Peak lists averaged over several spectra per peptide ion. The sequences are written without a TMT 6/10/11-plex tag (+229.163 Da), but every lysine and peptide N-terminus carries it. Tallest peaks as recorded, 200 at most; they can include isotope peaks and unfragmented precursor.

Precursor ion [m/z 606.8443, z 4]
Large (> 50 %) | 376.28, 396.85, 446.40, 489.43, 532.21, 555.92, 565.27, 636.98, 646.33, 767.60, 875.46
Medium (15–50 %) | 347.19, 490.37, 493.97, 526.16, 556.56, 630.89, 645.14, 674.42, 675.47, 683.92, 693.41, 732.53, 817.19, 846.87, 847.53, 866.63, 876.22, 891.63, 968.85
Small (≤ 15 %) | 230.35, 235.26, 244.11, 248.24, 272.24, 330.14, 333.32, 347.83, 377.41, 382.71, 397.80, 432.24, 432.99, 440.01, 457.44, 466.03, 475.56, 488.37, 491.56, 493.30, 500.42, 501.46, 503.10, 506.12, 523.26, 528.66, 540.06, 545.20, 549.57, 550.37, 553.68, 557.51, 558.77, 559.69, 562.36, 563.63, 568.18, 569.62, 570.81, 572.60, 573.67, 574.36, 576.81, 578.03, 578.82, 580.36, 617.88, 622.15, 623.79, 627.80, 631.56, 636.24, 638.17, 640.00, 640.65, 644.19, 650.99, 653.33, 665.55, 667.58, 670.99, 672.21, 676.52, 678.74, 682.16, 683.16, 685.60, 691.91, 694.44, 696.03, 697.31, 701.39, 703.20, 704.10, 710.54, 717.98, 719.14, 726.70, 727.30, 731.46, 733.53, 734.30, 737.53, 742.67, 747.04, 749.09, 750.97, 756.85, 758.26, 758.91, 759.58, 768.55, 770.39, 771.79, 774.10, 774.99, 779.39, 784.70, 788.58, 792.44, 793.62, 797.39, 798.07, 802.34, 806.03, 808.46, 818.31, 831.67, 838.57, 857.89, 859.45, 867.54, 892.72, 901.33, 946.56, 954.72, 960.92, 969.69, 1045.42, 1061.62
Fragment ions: 376.28 (y1 +K), 489.43 (y2 +L), 675.47 (y3 +W), 732.53 (y4 +G), 831.67 (y5 +V), 946.56 (y6 +D), 1061.62 (y7 +D), 719.14 (y10++ +HTH), 767.60 (y11++ +P), 817.19 (y12++ +V), 457.44 (b2 +LN), 693.41 (b4 +VH), 347.19 (b4++), 792.44 (b5 +V), 396.85 (b5++), 891.63 (b6 +V), 446.40 (b6++), 563.63 (b8++ +PH), 493.97 (b11+++ +THD), 797.39 (b12++ +D), 532.21 (b12+++), 846.87 (b13++ +V), 565.27 (b13+++), 875.46 (b14++ +G), 968.85 (b15++ +W), 646.33 (b15+++), 683.92 (b16+++ +L), 788.58 (b12-H2O++), 866.63 (y13++ or b14-H2O++), 377.41 (y1 iso1), 490.37 (y2 iso1), 694.44 (b4 iso1), 733.53 (y4 iso1), 793.62 (b5 iso1), 892.72 (b6 iso1)
Peptide matches:
- LNVHVVPHTHDDVGWLK - secure
Molecular formula: C106[13C]8H176N28[15N]2O28
Intensity explained: 56%
Backbone bonds with an ion: 13 of 16
Order taken from the database: L1-N2, V3-H4, T9-H10

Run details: The sample material stems from Zea mays. Precursors were fragmented using CID. Fragment m/z values are accurate only to about 0.5.